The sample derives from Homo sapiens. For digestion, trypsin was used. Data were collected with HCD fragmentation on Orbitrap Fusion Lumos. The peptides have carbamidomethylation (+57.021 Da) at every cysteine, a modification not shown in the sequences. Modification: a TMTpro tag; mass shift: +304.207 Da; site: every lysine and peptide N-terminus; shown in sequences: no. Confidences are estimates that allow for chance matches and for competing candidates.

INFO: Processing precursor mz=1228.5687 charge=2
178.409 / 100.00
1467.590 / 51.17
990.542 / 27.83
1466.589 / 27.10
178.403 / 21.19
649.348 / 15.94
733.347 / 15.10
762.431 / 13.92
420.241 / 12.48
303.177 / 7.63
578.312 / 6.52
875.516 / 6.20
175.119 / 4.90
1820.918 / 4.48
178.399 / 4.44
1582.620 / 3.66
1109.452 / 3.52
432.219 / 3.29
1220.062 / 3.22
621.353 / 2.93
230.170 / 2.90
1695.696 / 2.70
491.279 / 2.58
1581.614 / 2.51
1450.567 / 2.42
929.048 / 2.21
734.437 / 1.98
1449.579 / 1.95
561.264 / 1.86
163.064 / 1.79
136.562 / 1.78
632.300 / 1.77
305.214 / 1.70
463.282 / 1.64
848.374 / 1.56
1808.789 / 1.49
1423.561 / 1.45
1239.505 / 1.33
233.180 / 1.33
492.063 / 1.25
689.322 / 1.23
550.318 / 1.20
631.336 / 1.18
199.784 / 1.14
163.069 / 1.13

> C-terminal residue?
R (arginine).

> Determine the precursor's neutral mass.
With 1.00728 as the proton mass, (m/z − 1.00728) × 2 = 2455.123 Da.

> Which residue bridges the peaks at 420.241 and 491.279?
The residue mass of alanine (A) is 71.037, which matches the gap of 71.038.

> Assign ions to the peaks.
| m/z | ion |
|---|---|
| 175.119 | y1 |
| 303.177 | y2 |
| 305.214 | whole tag |
| 420.241 | b1 |
| 432.219 | y3 |
| 463.282 | a2 |
| 491.279 | b2 |
| 550.318 | a3 |
| 561.264 | y4 |
| 578.312 | b3 |
| 621.353 | a4 |
| 631.336 | b4-18 |
| 632.300 | y5 |
| 649.348 | b4 |
| 733.347 | y6 |
| 734.437 | a5 |
| 762.431 | b5 |
| 848.374 | y7 |
| 875.516 | b6 |
| 990.542 | b7 |
| 1109.452 | y9 |
| 1220.062 | precursor-17^2 |
| 1466.589 | y12 |
| 1581.614 | y13 |
| 1582.620 | y13 M+1 |

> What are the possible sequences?
DASALLDPMECTDTAEEQR (very strong)